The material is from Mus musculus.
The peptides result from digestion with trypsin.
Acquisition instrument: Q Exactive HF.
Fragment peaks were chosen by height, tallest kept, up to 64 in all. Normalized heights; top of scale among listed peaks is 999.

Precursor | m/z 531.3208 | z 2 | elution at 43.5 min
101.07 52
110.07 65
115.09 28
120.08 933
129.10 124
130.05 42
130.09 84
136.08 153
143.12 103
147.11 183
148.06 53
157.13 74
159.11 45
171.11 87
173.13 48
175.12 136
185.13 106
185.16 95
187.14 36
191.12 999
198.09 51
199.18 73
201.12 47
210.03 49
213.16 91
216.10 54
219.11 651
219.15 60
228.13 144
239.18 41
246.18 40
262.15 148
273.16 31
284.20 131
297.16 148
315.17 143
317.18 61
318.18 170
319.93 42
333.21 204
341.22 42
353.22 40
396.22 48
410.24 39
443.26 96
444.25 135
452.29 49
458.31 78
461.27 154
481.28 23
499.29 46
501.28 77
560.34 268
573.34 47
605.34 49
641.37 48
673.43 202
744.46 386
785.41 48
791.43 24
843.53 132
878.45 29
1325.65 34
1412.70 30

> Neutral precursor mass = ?
1060.627 Da, i.e. (m/z − 1.00728) × 2.

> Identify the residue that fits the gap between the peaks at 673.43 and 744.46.
The observed gap, 71.03, agrees with the residue mass of alanine (A), 71.04.

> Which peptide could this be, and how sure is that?
AFVAIVQSVK [99%]

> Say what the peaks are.
- a2, 191.12
- imm(F), 120.08
- b2, 219.11
- y7, 744.46
- y5, 560.34
- y3, 333.21
- y6, 673.43
- y1, 147.11
- b3, 318.18
- y4, 461.27
- VQS-H2O internal, 297.16
- VQ internal, 228.13
- VQS internal, 315.17
- y4-NH3, 444.25
- y8, 843.53
- VAI internal, 284.20
- y1-H2O, 129.10
- AI internal, 185.13
- VA-CO internal, 143.12
- y4-H2O, 443.26
- IV-CO internal, 185.16
- IV internal, 213.16
- VA internal, 171.11
- y1-NH3, 130.09
- AI-CO internal, 157.13
- QS internal, 216.10
- imm(Q), 101.07
- QS-H2O internal, 198.09
- IVQ internal, 341.22
- y2, 246.18

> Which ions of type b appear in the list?
b2 and b3.

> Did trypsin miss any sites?
None present.